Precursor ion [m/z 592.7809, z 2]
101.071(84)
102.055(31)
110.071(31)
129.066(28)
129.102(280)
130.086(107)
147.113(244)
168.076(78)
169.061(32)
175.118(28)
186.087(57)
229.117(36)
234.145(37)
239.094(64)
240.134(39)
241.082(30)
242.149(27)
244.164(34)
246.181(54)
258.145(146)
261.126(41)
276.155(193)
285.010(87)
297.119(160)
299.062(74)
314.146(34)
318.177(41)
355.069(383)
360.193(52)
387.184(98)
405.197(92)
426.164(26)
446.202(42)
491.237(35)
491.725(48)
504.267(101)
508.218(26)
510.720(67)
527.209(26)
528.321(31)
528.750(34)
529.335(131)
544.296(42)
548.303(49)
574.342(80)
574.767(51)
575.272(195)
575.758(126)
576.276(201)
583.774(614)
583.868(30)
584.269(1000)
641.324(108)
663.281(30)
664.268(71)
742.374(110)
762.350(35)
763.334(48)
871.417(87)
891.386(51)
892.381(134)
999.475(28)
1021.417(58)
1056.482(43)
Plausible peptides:
* QGQETHVEEK, probability 99%
PTMs: none
Calculated mass: 1183.5469 Da
Mass error: +0.3 ppm
Bonds covered: 9 of 9
Measured neutral mass: 1183.547 Da
Order not fixed by the main ion series: none
Ion assignments:
101.071: a1
102.055: imm(E)
110.071: imm(H)
129.102: y1-H2O
130.086: y1-NH3
147.113: y1
168.076: b2-H2O
169.061: b2-NH3
186.087: b2
229.117: internal-VE
258.145: y2-H2O
276.155: y2
297.119: b3-NH3
314.146: b3
387.184: y3-H2O
405.197: y3
426.164: b4-NH3
446.202: b8-H2O++
491.237: y8-H2O++
491.725: y8-NH3++
504.267: y4
510.720: b9-H2O++
527.209: b5-NH3
528.750: y9++
583.774: prec-H2O++
584.269: prec-NH3++
641.324: y5
663.281: b6-H2O
664.268: b6-NH3
742.374: y6
762.350: b7-H2O
763.334: b7-NH3
871.417: y7
891.386: b8-H2O
892.381: b8-NH3
999.475: y8
1021.417: b9-NH3
1056.482: y9

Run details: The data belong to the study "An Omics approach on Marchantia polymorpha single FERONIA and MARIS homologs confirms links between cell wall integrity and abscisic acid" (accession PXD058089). The sample derives from Marchantia polymorpha. The sample: run type: fraction series; material: thallus with rhizoids; pooled conditions: Tak-1, Tak-2, Mpfer-1, Mpmri-1; extract: strong cation exchange fractionation; fraction: SCX fraction 5. Protease for the digest: trypsin. MS/MS on Q Exactive Plus, fragmentation by HCD.